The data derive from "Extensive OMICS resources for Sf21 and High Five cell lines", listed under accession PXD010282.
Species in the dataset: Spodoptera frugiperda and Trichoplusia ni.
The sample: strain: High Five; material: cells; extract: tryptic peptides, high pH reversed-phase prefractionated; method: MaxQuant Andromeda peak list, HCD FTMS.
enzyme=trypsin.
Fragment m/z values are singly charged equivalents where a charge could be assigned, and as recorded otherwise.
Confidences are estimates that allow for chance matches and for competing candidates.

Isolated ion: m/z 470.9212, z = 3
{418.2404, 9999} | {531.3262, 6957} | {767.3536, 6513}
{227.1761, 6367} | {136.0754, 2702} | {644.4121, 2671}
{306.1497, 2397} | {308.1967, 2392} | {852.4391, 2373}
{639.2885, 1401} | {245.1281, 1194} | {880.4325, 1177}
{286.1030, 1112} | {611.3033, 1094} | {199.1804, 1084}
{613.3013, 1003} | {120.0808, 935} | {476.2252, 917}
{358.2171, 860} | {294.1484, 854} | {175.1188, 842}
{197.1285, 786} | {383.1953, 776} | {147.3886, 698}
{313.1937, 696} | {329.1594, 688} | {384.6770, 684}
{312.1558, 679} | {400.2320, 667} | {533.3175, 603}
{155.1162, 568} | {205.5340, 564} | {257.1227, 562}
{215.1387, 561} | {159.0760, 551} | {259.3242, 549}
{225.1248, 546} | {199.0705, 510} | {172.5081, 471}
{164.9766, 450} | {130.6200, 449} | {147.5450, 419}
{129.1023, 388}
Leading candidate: GRDFYQILGVSR, probability 99%
Formula: C63H99N19O18; Precursor error: +0.2 ppm; Matched intensity: 69%; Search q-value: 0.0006; Neutral mass: 1409.742 Da; Peptide ends: one end was not made by the enzyme
Annotated peaks:
175.12 → y1
418.24 → y4
531.33 → y5
644.41 → y6
329.16 → b3
476.23 → b4
639.29 → b5
767.35 → b6
880.43 → b7
245.13 → y2-NH3
400.23 → y4-H2O
852.44 → a7
199.18 → IL-CO internal
227.18 → IL internal
120.08 → immonium F
136.08 → immonium Y